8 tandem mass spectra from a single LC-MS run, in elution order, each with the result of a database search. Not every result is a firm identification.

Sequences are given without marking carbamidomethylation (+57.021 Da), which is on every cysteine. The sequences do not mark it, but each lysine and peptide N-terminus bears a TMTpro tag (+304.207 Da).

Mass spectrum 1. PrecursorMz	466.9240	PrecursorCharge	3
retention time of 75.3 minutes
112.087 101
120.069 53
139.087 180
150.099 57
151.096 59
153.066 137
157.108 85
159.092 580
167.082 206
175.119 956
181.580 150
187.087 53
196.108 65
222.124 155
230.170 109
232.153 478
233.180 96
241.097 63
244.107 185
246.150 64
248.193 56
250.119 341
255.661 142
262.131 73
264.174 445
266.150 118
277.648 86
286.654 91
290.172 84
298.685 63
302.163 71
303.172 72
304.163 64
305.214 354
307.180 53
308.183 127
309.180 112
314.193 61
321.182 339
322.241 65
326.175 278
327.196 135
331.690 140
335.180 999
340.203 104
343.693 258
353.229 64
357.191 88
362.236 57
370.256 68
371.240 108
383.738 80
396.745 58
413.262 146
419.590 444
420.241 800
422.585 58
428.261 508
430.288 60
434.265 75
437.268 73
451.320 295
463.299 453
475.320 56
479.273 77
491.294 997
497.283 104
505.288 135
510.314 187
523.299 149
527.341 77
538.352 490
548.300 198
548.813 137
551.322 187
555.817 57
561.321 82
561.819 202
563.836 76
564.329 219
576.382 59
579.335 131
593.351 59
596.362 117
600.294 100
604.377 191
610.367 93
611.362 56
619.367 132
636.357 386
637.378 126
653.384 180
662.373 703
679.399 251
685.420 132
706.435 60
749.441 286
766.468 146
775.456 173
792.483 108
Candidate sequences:
1. WLTS(ph)PVRR [high, 98%]
Chemical formula: C54[13C]7H101N16[15N]2O17P
Precursor neutral mass: 1397.750 Da
Fragment assignments: 112.09 [imm(R-NH3)], 157.11 [y1-H2O], 159.09 [imm(W)], 175.12 [y1], 255.66 [y4-NH3++], 264.17 [y4++], 298.69 [y5-H3PO4++], 305.21 [intact tag], 314.19 [y2-NH3], 353.23 [int. PVR], 413.26 [y3-NH3], 430.29 [y3], 434.27 [precursor-H3PO4+++], 463.30 [a1], 491.29 [b1], 510.31 [y4-NH3], 527.34 [y4], 563.84 [b7-H3PO4++], 576.38 [a2], 596.36 [y5-H3PO4], 604.38 [b2]

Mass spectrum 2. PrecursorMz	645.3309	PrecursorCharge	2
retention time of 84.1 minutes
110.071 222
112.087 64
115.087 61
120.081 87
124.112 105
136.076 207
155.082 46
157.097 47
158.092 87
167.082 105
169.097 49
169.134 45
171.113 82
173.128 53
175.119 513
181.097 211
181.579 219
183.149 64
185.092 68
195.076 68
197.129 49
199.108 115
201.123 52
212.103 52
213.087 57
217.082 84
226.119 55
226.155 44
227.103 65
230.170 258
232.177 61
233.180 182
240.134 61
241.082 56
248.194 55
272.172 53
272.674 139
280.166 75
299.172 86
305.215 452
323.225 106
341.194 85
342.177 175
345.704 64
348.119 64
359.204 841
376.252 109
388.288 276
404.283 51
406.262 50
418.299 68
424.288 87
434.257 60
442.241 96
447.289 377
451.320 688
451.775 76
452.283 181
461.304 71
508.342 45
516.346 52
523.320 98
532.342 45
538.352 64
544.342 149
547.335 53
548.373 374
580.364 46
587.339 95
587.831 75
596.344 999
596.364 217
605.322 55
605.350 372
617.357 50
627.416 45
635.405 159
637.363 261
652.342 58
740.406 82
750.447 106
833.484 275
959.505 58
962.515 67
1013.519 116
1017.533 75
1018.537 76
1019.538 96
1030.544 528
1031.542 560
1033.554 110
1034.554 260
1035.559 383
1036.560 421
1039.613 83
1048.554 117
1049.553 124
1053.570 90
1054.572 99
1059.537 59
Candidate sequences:
1. FANLT(ph)PSR [high, 99%]
Chemical formula: C48[13C]7H90N13[15N]2O18P
Organism: Homo sapiens
Precursor neutral mass: 1288.647 Da
Fragment assignments: 112.09 [imm(R-NH3)], 120.08 [imm(F)], 158.09 [y1-NH3], 175.12 [y1], 299.17 [int. ANL], 305.22 [intact tag], 341.19 [y3-H2O], 342.18 [y3-NH3], 359.20 [y3], 424.29 [a1], 442.24 [y4-H3PO4], 452.28 [b1], 523.32 [b2], 596.34 [precursor-H3PO4++], 637.36 [b3], 740.41 [y7-H3PO4], 750.45 [b4], 833.48 [b5-H3PO4]

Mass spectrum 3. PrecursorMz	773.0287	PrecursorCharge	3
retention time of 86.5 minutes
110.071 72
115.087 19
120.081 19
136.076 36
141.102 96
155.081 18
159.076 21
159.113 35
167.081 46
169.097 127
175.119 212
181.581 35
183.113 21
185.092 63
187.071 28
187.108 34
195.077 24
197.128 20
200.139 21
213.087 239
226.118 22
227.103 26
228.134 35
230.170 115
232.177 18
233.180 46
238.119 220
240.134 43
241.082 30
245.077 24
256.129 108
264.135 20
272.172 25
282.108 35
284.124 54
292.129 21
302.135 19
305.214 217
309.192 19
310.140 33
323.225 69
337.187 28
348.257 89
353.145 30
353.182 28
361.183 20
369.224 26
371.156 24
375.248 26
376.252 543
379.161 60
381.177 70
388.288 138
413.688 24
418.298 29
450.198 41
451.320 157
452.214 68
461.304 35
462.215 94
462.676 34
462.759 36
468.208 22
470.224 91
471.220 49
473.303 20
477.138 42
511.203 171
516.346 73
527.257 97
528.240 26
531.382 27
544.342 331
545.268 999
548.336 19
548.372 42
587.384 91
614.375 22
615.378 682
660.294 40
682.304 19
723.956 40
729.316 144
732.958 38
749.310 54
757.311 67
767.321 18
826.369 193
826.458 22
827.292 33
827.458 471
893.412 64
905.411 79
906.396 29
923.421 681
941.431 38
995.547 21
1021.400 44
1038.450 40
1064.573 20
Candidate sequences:
1. APAAPDPASVDPPS(ph)DPSADR [high, 99%]
Chemical formula: C89[13C]7H151N24[15N]2O38P
Organism: Homo sapiens
Precursor neutral mass: 2316.064 Da
Fragment assignments: 141.10 [int. PA-CO], 159.08 [int. AS], 159.11 [int. SV-CO], 167.08 [int. PS-H2O], 169.10 [int. PA], 175.12 [y1], 185.09 [int. PS], 187.07 [int. AD], 187.11 [int. SV], 213.09 [int. PD], 238.12 [int. PAS-H2O], 240.13 [int. PAA], 256.13 [int. PAS], 264.14 [y5-H2O++], 284.12 [int. APD], 302.14 [int. SVD], 305.21 [intact tag], 310.14 [int. PDP], 337.19 [int. PAAP], 348.26 [a1], 361.18 [y3], 371.16 [int. DPAS], 376.25 [b1], 381.18 [int. APDP], 413.69 [y8-H3PO4++], 452.21 [int. PAAPD], 462.22 [y9-H3PO4++], 462.68 [y8++], 468.21 [int. PDPAS], 470.22 [int. PASVD], 473.30 [b2], 477.14 [int. DPPS(ph)], 511.20 [y9++], 516.35 [a3], 527.26 [y5-H2O], 528.24 [y5-NH3], 544.34 [b3], 545.27 [y5], 587.38 [a4], 615.38 [b4], 660.29 [y6], 729.32 [y7-H3PO4], 826.37 [y8-H3PO4], 827.29 [y7], 827.46 [b6], 923.42 [y9-H3PO4], 995.55 [b8], 1021.40 [y9], 1038.45 [y10-H3PO4], 1064.57 [b9-H2O]

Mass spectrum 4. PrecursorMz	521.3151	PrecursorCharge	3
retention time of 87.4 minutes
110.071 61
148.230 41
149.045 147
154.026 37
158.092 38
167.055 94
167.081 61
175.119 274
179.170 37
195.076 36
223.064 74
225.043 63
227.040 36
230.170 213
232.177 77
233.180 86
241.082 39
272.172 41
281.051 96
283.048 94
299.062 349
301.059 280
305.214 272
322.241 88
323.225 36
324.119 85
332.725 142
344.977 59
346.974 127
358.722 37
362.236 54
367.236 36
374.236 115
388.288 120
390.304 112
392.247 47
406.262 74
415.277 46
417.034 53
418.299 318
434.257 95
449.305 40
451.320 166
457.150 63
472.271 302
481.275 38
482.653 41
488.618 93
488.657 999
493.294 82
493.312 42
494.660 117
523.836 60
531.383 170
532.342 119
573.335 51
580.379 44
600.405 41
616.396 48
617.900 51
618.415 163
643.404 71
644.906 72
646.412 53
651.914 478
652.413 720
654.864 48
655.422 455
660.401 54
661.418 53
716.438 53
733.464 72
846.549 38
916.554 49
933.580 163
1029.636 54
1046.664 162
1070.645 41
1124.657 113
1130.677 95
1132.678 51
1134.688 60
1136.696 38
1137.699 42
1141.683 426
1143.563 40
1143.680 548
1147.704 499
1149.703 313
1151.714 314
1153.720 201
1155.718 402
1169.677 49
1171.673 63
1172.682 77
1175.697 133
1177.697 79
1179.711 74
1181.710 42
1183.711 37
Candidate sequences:
1. LLSIS(ph)GKR [high, 99%]
Chemical formula: C54[13C]14H123N14[15N]4O20P
Organism: Homo sapiens
Precursor neutral mass: 1560.923 Da
Fragment assignments: 158.09 [y1-NH3], 175.12 [y1], 305.21 [intact tag], 332.73 [y3++], 367.24 [y4-H3PO4++], 390.30 [a1], 418.30 [b1], 488.66 [precursor-H3PO4+++], 523.84 [y7-H3PO4++], 531.38 [b2], 600.41 [b3-H2O], 618.42 [b3], 733.46 [y4-H3PO4], 846.55 [y5-H3PO4], 933.58 [y6-H3PO4], 1046.66 [y7-H3PO4]

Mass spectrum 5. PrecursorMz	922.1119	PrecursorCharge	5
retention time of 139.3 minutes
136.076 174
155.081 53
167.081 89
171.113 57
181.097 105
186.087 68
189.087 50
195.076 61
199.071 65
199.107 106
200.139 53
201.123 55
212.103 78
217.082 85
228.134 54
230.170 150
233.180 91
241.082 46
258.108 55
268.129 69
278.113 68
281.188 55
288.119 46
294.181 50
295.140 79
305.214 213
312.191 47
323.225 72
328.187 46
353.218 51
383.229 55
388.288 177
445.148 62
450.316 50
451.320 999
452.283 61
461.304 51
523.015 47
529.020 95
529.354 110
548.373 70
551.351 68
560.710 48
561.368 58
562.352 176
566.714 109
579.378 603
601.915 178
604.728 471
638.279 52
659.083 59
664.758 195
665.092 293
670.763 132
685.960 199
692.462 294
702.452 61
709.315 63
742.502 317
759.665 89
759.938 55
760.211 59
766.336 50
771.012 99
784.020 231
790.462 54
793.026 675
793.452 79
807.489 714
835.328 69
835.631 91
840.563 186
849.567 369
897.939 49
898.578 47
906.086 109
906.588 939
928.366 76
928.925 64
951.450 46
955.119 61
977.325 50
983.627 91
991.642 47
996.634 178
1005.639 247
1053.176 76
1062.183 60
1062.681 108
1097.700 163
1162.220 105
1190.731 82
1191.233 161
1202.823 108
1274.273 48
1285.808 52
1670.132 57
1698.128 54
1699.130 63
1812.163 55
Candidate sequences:
1. RKPVLPALTINPTIAEGPS(ph)PTSEGASEANLVDLQK [low, 50%]
2. RKPVLPALTINPTIAEGPSPTSEGAS(ph)EANLVDLQK [very low, 15%]
3. RKPVLPALTINPTIAEGPSPTS(ph)EGASEANLVDLQK [very low, 15%]
4. RKPVLPALTINPTIAEGPSPT(ph)SEGASEANLVDLQK [very low, 10%]
These differ only in where the modification sits.
Organism: Homo sapiens
Precursor neutral mass: 4605.523 Da
Fragment assignments, taking the likeliest candidate: 155.08 [int. GP], 171.11 [int. PT-CO], 181.10 [int. PT-H2O], 186.09 [int. AN], 189.09 [int. TS], 199.07 [int. SE-H2O], 199.11 [int. PT], 200.14 [int. IN-CO], 212.10 [int. NP], 217.08 [int. SE], 228.13 [int. IN], 258.11 [int. AEG], 288.12 [int. ASE], 294.18 [int. PTI-H2O], 305.21 [intact tag], 312.19 [int. PTI], 328.19 [int. LVD], 383.23 [int. PALT], 451.32 [y1], 529.02 [b9+++], 529.35 [b9+++ 13C], 561.37 [y2-H2O], 562.35 [y2-NH3], 566.71 [b10+++], 579.38 [y2], 601.92 [b5++], 604.73 [b11+++], 670.76 [b13+++], 685.96 [b7++], 692.46 [y3], 742.50 [b8++], 784.02 [b9-H2O++], 790.46 [y4-NH3], 793.03 [b9++], 807.49 [y4], 840.56 [b10-H2O++], 849.57 [b10++], 906.59 [b11++], 955.12 [b12++], 996.63 [b13-H2O++], 1005.64 [b13++], 1053.18 [b14-H2O++], 1062.18 [b14++], 1062.68 [b14++ 13C], 1097.70 [b15++], 1162.22 [b16++], 1190.73 [b17++], 1191.23 [b17++ 13C], 1202.82 [b5], 1670.13 [a10], 1698.13 [b10], 1699.13 [b10 13C], 1812.16 [b11]

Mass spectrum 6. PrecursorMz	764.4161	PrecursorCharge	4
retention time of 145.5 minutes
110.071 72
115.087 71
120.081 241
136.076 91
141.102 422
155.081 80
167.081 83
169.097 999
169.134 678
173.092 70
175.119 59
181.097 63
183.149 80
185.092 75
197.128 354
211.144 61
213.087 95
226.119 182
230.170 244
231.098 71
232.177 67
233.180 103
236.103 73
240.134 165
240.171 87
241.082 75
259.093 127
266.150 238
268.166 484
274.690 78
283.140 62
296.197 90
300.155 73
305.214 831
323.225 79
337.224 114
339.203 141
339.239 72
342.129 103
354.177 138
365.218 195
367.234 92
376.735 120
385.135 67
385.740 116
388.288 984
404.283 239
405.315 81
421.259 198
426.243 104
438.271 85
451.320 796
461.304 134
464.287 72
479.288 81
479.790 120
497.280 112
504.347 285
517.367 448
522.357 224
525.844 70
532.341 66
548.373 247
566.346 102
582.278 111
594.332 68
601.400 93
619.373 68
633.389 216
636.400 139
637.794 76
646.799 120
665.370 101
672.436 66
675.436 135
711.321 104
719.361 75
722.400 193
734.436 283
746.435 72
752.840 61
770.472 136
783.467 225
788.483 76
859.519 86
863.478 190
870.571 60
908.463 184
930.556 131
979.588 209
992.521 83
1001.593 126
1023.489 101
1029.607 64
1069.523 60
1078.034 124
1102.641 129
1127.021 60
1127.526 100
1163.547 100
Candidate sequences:
1. VLPSSAAATPQQTS(ph)PAALPVFNAK [medium, 80%]
2. VLPSSAAATPQQT(ph)SPAALPVFNAK [very low, 15%]
These differ only in where the modification sits.
Organism: Homo sapiens
Precursor neutral mass: 3053.635 Da
Fragment assignments, taking the likeliest candidate: 120.08 [imm(F)], 305.21 [intact tag], 404.28 [b1], 451.32 [y1], 504.35 [y2-H2O], 517.37 [b2], 522.36 [y2], 619.37 [y3-NH3], 636.40 [y3], 770.47 [b5-H2O], 783.47 [y4], 788.48 [b5], 859.52 [b6], 930.56 [b7], 979.59 [y6], 1001.59 [b8], 1102.64 [b9]

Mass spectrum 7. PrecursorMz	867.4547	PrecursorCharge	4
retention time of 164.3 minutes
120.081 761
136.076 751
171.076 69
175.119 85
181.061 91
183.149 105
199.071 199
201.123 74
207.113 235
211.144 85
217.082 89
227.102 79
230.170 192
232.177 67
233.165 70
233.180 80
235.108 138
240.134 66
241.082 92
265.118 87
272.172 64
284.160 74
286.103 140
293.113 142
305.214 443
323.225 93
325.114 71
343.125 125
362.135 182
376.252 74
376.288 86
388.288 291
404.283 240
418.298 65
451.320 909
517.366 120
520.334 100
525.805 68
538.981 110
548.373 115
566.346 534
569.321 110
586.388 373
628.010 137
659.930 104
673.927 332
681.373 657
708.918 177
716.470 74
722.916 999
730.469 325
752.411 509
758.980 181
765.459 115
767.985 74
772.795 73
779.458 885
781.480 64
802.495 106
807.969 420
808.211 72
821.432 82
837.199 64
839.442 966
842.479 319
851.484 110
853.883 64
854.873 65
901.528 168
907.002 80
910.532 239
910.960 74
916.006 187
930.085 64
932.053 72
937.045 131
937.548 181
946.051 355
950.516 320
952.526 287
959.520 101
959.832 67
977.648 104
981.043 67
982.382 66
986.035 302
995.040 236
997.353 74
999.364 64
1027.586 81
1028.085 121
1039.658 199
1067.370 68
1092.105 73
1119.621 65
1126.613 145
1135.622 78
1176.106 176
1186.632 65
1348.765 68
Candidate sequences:
1. VLS(ph)PLRSPPLIGSESAYESFLSADDK [high, 99%]
Chemical formula: C140[13C]14H247N32[15N]4O51P
Organism: Homo sapiens
Precursor neutral mass: 3465.790 Da
Fragment assignments: 120.08 [imm(F)], 136.08 [imm(Y)], 183.15 [int. PL-CO], 199.07 [int. SE-H2O], 201.12 [int. LS], 207.11 [int. AY-CO], 211.14 [int. PL], 217.08 [int. SE], 235.11 [int. AY], 265.12 [int. YE-CO], 293.11 [int. YE], 305.21 [intact tag], 376.29 [a1], 404.28 [b1], 451.32 [y1], 517.37 [b2], 520.33 [b7-H3PO4++], 525.81 [b6++], 566.35 [y2], 569.32 [b7++], 586.39 [b3-H3PO4], 673.93 [b10-H3PO4++], 681.37 [y3], 722.92 [b10++], 730.47 [b11-H3PO4++], 752.41 [y4], 758.98 [b12-H3PO4++], 779.46 [b11++], 802.50 [b13-H3PO4++], 807.97 [b12++], 821.43 [y5-H2O], 839.44 [y5], 842.48 [b13-H2O++], 851.48 [b13++], 907.00 [b14-H2O++], 910.53 [b15-H3PO4++], 916.01 [b14++], 946.05 [b16-H3PO4++], 950.52 [b15-H2O++], 952.53 [y6], 959.52 [b15++], 986.04 [b16-H2O++], 995.04 [b16++], 1027.59 [b17-H3PO4++], 1028.09 [b17-H3PO4++ 13C], 1039.66 [b7-H3PO4], 1092.11 [b18-H3PO4++], 1119.62 [b7-H2O], 1135.62 [b19-H3PO4++], 1176.11 [b19-NH3++], 1186.63 [y8]

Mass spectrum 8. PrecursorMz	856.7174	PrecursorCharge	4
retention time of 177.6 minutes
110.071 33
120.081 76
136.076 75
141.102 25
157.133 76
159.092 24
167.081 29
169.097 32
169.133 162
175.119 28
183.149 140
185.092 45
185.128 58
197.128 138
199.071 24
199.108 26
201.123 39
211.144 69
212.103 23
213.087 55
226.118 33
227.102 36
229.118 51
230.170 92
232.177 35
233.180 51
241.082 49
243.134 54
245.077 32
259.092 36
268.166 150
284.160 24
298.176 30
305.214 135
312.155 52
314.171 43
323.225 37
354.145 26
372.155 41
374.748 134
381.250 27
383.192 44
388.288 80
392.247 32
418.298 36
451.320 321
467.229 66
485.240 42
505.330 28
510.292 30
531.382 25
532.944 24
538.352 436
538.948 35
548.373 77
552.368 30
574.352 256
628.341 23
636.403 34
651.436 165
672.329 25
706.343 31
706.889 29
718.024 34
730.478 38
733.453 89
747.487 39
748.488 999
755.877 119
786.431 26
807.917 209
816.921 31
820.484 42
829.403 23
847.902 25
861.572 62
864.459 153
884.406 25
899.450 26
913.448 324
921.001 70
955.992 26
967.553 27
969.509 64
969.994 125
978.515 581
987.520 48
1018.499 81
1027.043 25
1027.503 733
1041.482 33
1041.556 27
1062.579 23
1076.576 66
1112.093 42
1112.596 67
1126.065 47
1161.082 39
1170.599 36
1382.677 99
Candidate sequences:
1. SLS(ph)PDEERLVSDIIDPVALEIPLSK [high, 99%]
Chemical formula: C137[13C]14H254N31[15N]4O51P
Organism: Homo sapiens
Precursor neutral mass: 3422.840 Da
Fragment assignments: 157.13 [int. AL-CO], 169.13 [int. PV-CO], 183.15 [int. IP-CO], 185.09 [int. PD-CO], 185.13 [int. AL], 197.13 [int. PV], 201.12 [int. LS], 211.14 [int. IP], 213.09 [int. PD], 229.12 [int. DI], 241.08 [int. EE-H2O], 243.13 [int. LE], 245.08 [int. DE], 259.09 [int. EE], 268.17 [int. PVA], 298.18 [int. PLS], 305.21 [intact tag], 312.16 [int. DPV], 314.17 [int. ALE], 374.75 [y4++], 381.25 [int. PVAL], 383.19 [int. DPVA], 392.25 [b1], 451.32 [y1], 505.33 [b2], 510.29 [int. PVALE], 538.35 [y2], 574.35 [b3-H3PO4], 651.44 [y3], 672.33 [b3], 706.34 [b9++], 706.89 [b10-H3PO4++], 730.48 [y4-H2O], 748.49 [y4], 755.88 [b10++], 786.43 [b5-H3PO4], 807.92 [b12-H3PO4++], 847.90 [b12-H2O++], 861.57 [y5], 864.46 [b13-H3PO4++], 884.41 [b5], 913.45 [b13++], 921.00 [b14-H3PO4++], 969.99 [b14++], 978.52 [b15-H3PO4++], 1018.50 [b15-H2O++], 1027.04 [b16-H3PO4++], 1027.50 [b15++], 1076.58 [b17-H3PO4++], 1112.09 [b18-H3PO4++], 1112.60 [b18-H3PO4++ 13C], 1161.08 [b18++]

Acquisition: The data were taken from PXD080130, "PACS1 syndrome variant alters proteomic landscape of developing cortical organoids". The sample originates from Homo sapiens. Experimental condition: material: cortical organoids. The peptides result from digestion with trypsin. The fragmentation method was HCD, and the measurements were made on Orbitrap Fusion Lumos.